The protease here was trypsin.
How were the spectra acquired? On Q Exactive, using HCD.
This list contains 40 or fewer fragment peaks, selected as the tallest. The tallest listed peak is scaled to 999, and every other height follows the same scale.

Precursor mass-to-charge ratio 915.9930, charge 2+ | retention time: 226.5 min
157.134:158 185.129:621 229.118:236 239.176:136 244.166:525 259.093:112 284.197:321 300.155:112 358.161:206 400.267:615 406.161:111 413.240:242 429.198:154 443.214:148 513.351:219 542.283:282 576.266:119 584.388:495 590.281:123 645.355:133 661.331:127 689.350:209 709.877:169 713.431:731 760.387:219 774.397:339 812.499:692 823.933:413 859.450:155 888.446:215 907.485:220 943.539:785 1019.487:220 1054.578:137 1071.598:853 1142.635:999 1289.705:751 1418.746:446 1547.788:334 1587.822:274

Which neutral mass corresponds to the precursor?
Neutral mass = 2 × (m/z − 1.00728) = 1829.971 Da.

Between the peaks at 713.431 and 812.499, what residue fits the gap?
Observed 99.068, residue mass 99.068, matched to valine (V).

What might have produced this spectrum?
LAVEEFAQMVEALRPK
Match confidence: 0.99

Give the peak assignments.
[(157.13, "a(2)"), (185.13, "b(2)"), (229.12, "internal-VE"), (244.17, "y(2)"), (259.09, "internal-EE"), (284.20, "b(3)"), (300.16, "internal-AVE"), (358.16, "internal-VEE"), (400.27, "y(3)"), (406.16, "internal-EEF"), (413.24, "b(4)"), (429.20, "internal-AVEE"), (513.35, "y(4)"), (542.28, "b(5)"), (584.39, "y(5)"), (645.36, "y(11) 2+"), (689.35, "b(6)"), (709.88, "y(12) 2+"), (713.43, "y(6)"), (760.39, "b(7)"), (774.40, "y(13) 2+"), (812.50, "y(7)"), (823.93, "y(14) 2+"), (859.45, "y(15) 2+"), (888.45, "b(8)"), (907.49, "precursor-NH3 2+"), (943.54, "y(8)"), (1019.49, "b(9)"), (1054.58, "y(9)-NH3"), (1071.60, "y(9)"), (1142.64, "y(10)"), (1289.71, "y(11)"), (1418.75, "y(12)"), (1547.79, "y(13)"), (1587.82, "b(14)")]

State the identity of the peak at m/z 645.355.
The annotation at m/z 645.355 is y(11) 2+, which stands for the last 11 residues (FAQMVEALRPK), charge 2+.

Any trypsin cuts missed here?
Zero missed sites.